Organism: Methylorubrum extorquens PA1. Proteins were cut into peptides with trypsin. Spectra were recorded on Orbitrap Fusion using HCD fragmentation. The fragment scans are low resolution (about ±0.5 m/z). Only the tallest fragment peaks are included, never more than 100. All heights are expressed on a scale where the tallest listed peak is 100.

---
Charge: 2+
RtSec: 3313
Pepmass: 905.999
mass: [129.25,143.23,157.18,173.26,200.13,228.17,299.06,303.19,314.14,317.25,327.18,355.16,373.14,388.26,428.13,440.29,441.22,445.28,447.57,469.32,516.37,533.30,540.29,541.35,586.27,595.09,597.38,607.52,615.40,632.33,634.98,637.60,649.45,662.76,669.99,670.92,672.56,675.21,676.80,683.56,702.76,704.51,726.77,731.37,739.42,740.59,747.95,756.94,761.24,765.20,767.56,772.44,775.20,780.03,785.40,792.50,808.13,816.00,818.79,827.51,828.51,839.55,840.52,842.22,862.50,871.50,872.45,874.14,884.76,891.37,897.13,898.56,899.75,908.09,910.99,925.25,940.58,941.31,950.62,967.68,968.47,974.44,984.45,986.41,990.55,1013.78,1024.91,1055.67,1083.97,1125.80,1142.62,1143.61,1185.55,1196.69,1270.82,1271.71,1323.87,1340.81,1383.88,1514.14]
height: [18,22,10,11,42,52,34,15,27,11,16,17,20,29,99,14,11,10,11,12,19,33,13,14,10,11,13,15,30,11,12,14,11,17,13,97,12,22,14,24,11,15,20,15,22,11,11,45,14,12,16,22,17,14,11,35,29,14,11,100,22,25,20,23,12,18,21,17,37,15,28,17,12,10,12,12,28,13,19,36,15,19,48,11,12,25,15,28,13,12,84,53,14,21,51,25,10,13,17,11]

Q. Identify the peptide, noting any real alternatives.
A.
* [+57.0215]-AVAELKSDIPDVQAGIK, 0.85

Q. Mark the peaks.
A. 317.25 is y3; 388.26 is y4; 516.37 is y5; 615.40 is y6; 827.51 is y8; 940.58 is y9; 1055.67 is y10; 1142.62 is y11; 1270.82 is y12; 1383.88 is y13; 756.94 is y14^2; 792.50 is y15^2; 842.22 is y16^2; 228.17 is b2; 299.06 is b3; 428.13 is b4; 541.35 is b5; 871.50 is b8; 984.45 is b9; 1196.69 is b11; 597.38 is y6-18; 739.42 is b7-17; 200.13 is a2; 897.13 is precursor-18^2; 740.59 is b7-17 13C; 828.51 is y8 13C; 1143.61 is y11 13C; 1271.71 is y12 13C

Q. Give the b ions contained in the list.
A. b2, b3, b4, b5, b8, b9 and b11.

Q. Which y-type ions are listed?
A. y3, y4, y5, y6, y8, y9, y10, y11, y12, y13, y14, y15 and y16.

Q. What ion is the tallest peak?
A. m/z: 827.51 | Ion: y8 | Description: the last 8 residues (PDVQAGIK), charge 1+